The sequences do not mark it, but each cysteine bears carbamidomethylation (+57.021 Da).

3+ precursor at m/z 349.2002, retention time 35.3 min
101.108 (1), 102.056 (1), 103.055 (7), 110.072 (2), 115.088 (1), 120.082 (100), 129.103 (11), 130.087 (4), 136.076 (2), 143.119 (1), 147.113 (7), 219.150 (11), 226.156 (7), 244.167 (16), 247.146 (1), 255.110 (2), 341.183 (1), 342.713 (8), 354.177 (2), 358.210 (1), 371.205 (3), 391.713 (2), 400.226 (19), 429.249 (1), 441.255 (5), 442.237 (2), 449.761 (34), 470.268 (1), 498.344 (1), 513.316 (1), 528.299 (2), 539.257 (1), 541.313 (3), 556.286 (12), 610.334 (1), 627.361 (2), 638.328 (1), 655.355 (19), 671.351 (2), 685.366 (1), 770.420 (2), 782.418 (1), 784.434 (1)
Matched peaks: y(1) at 147.113 | y(2) at 244.167 | y(3) at 358.210 | y(4) at 429.249 | y(6) 2+ at 342.713 | y(7) 2+ at 400.226 | y(8) 2+ at 449.761 | b(2) at 247.146 | y(1)-H2O at 129.103 | y(1)-NH3 at 130.087 | y(2)-H2O at 226.156 | y(3)-NH3 at 341.183 | y(7)-NH3 at 782.418 | y(7)-NH3 2+ at 391.713 | b(6)-NH3 at 671.351 | a(2) at 219.150 | int. VDR at 371.205 | imm(K) at 101.108 | imm(F) at 120.082
Putative IDs:
* FVDRVANPK	0.99
Mods: none
Formula: C47H76N14O13
Calculated mass: 1044.5716 Da
Precursor mass error: +6.8 ppm
From protein: Double-strand break repair protein MRE11 (MRE11, P49959)
Protein positions: 385-393
Species: Homo sapiens
Observed mass: 1044.579 Da

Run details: Species: Homo sapiens. The sample: method: Q Exactive, LC-MS/MS. The enzyme used for digestion was trypsin. Fragmentation by HCD.